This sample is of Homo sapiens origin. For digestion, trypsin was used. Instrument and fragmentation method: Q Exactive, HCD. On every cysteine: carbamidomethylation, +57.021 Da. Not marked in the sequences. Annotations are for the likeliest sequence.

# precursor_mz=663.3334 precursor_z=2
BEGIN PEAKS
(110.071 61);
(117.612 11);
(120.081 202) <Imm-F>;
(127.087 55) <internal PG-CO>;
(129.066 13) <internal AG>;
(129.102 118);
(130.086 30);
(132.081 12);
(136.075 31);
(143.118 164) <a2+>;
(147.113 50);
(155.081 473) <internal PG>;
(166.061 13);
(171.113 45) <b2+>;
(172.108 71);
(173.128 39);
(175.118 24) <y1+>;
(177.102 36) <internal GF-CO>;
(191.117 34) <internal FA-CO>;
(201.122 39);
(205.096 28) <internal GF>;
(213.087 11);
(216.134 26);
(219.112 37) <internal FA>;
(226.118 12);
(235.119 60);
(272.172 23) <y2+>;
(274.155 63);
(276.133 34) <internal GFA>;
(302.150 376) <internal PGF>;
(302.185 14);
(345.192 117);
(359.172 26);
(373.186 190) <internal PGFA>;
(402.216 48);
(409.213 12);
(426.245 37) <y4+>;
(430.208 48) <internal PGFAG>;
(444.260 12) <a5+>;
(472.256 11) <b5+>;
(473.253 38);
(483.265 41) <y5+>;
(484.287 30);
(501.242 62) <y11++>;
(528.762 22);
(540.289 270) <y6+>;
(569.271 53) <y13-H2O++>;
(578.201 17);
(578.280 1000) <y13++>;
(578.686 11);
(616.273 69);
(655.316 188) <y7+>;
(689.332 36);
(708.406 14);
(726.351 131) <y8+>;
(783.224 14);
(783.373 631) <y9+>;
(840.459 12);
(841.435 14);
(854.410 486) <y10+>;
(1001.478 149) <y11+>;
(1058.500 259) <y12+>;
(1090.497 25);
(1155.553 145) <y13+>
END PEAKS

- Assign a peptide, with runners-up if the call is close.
  GIPGFAGADGGPGPR
Est. probability: 99%
Could also be: none in contention